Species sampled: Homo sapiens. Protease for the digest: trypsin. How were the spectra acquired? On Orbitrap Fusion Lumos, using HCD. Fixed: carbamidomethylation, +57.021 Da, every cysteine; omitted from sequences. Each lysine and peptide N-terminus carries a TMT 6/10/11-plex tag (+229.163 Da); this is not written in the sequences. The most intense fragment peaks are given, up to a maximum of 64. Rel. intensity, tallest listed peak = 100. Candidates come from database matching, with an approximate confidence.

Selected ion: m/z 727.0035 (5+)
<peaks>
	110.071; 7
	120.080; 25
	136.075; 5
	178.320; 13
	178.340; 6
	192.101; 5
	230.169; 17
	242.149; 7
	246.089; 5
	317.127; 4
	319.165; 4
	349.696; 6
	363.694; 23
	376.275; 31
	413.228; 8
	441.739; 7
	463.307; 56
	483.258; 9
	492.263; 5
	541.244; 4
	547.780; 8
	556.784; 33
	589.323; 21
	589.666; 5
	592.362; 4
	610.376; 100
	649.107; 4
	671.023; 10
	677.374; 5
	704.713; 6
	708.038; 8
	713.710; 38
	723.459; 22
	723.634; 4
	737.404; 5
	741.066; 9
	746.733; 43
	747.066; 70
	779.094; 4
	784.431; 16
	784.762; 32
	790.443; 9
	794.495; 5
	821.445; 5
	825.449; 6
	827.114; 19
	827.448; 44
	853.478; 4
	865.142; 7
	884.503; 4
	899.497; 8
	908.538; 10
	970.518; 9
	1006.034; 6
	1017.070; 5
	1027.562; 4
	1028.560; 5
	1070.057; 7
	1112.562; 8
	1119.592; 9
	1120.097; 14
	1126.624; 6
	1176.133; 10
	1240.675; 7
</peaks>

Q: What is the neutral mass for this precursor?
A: The neutral mass is 3629.981 Da, from (m/z − 1.00728) × 5.

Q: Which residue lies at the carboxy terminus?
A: Lysine [K].

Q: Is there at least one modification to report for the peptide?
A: No, none.

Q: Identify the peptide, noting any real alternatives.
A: LMDHVGTEPSIKEDQVIQLMNAIFSK (confidence 0.99)

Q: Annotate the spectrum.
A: y1 = 376.275, y2 = 463.307, y3 = 610.376, y4 = 723.459, y5 = 794.495, y6 = 908.538, b3 = 589.323, b4++ = 363.694, b5 = 825.449, b5++ = 413.228, b6++ = 441.739, b7++ = 492.263, b8 = 1112.562, b8++ = 556.784, b12+++ = 589.666, b14++ = 1006.034, b14+++ = 671.023, b15++ = 1070.057, b15+++ = 713.710, b16++ = 1119.592, b16+++ = 746.733, b17++ = 1176.133, b17+++ = 784.431, b18+++ = 827.114, y3-H2O = 592.362, b7-H2O++ = 483.258, b8-H2O++ = 547.780, internal-IQ = 242.149, internal-MN = 246.089, internal-MNA = 317.127, internal-PSIKED = 899.497, immonium H = 110.071, immonium F = 120.080, whole tag = 230.169, b16+++ isotope = 747.066, b17+++ isotope = 784.762, b18+++ isotope = 827.448, b16++ isotope = 1120.097

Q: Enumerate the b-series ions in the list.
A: b3, b4, b5, b6, b7, b8, b12, b14, b15, b16, b17 and b18.